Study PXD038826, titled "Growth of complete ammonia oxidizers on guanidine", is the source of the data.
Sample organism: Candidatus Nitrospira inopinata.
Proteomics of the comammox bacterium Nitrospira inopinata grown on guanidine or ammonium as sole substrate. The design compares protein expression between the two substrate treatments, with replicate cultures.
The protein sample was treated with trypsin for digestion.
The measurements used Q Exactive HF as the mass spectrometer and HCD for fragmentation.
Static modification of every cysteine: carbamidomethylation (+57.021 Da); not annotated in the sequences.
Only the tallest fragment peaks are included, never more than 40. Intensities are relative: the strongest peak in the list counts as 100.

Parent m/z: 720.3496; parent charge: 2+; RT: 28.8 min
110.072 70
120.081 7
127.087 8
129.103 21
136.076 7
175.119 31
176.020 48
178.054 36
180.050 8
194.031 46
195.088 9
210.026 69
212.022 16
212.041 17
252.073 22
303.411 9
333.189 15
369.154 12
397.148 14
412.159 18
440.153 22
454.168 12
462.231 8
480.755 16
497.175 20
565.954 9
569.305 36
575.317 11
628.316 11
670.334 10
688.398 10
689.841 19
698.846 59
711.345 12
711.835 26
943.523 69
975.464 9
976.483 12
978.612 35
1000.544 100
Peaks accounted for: {"y1+": 175.119, "y3+": 333.189, "y4+": 462.231, "y5+": 575.317, "y6+": 688.398, "y9+": 943.523, "y10+": 1000.544, "y11++": 569.305, "y13++": 670.334, "b4+": 440.153, "b5+": 497.175, "a4+": 412.159, "precursor-H2O++": 711.345, "precursor-NH3++": 711.835, "int HG": 195.088, "int SDHG": 397.148, "imm(H)": 110.072}
Putative peptide: (carb)-GSDHGPSAILEASR, 80%
Measured neutral mass: 1438.685 Da